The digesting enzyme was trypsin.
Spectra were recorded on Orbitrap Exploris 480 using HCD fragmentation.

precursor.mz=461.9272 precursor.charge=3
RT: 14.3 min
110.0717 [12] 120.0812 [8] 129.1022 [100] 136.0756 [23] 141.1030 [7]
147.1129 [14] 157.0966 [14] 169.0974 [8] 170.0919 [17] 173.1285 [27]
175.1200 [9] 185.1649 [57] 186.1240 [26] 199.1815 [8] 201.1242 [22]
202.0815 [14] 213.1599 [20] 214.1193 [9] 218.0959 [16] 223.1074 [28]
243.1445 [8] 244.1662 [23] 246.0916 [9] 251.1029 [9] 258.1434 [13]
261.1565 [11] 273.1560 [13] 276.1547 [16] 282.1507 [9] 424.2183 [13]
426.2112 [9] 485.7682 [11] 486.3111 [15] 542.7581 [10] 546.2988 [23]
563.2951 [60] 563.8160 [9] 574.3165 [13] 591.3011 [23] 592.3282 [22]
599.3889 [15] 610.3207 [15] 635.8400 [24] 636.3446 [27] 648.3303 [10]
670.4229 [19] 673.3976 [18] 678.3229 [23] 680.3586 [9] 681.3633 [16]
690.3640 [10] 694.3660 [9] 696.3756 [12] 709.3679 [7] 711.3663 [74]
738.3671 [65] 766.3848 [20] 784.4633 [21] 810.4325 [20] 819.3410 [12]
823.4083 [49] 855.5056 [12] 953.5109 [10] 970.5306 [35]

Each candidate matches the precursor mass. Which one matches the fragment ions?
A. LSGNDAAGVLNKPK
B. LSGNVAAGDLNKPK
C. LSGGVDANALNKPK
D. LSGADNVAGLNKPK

C
b and y ions with a match: 9 for A, 9 for B, 14 for C and 9 for D.

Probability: 99%
Assignments: 129.1022 is y1-H2O, 970.5306 is y9, 173.1285 is a2, 636.3446 is y13++ isotope, 635.8400 is y13++, 244.1662 is y2, 201.1242 is b2, 592.3282 is y12++, 784.4633 is y7, 670.4229 is y6, 486.3111 is y4, 599.3889 is y5, 610.3207 is b13-H2O++, 147.1129 is y1, 202.0815 is internal SGG, 258.1434 is b3, 855.5056 is y8, 485.7682 is y9++, 953.5109 is y9-NH3, 563.8160 is y11++, 214.1193 is internal GGV